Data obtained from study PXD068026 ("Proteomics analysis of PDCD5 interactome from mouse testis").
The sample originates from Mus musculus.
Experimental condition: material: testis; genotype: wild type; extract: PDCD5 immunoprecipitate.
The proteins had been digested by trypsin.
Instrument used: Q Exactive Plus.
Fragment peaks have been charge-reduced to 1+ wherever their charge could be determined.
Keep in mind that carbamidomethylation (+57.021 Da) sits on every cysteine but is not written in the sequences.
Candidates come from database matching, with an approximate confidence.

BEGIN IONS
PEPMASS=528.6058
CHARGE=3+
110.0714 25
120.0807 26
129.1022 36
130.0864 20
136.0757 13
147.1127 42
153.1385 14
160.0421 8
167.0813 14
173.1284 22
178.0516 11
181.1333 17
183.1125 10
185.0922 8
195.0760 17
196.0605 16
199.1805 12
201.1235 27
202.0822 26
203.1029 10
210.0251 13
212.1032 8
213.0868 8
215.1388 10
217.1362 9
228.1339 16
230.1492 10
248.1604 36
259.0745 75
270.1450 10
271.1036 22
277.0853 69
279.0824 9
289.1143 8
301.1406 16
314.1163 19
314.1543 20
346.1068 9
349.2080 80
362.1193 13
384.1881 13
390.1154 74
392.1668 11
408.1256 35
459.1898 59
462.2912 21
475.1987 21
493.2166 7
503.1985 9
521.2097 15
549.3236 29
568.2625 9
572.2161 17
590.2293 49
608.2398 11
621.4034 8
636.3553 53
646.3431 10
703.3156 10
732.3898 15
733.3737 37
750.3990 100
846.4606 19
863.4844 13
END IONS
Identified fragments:
ion	m/z
y1 +K	147.1127
y2 +T	248.1604
y3 +T	349.2080
y4 +I	462.2912
y5 +S	549.3236
y6 +S	636.3553
y7 +N	750.3990
y8 +I	863.4844
b2 +EM(ox)	277.0853
b3 +M	408.1256
b4 +L	521.2097
b5 +S	608.2398
y1-18	129.1022
y1-17	130.0864
y2-18	230.1492
y7-18	732.3898
y7-17	733.3737
y8-17	846.4606
b2-64	213.0868
b2-18	259.0745
b3-18	390.1154
b4-18	503.1985
b5-18	590.2293
b6-18	703.3156
a4	493.2166
int(LS-28)	173.1284
int(LS-18)	183.1125
int(TT-18)	185.0922
int(LS)	201.1235
int(NS)	202.0822
int(TT)	203.1029
int(IT)	215.1388
int(IN)	228.1339
int(NSS-18)	271.1036
int(M(ox)M)	279.0824
int(NSS)	289.1143
int(M(ox)ML)	392.1668
Peptide call: EM(ox)MLSIINSSITTK
Est. probability: 99%
Other candidates: none close
Chemical formula: C66H118N16O24S2; Calculated monoisotopic mass: 1582.7946 Da; Share of listed intensity explained: 71%; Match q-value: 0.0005; Species: Mus musculus; Precursor neutral mass: 1582.796 Da; Residues whose order the peaks leave open: E1-M2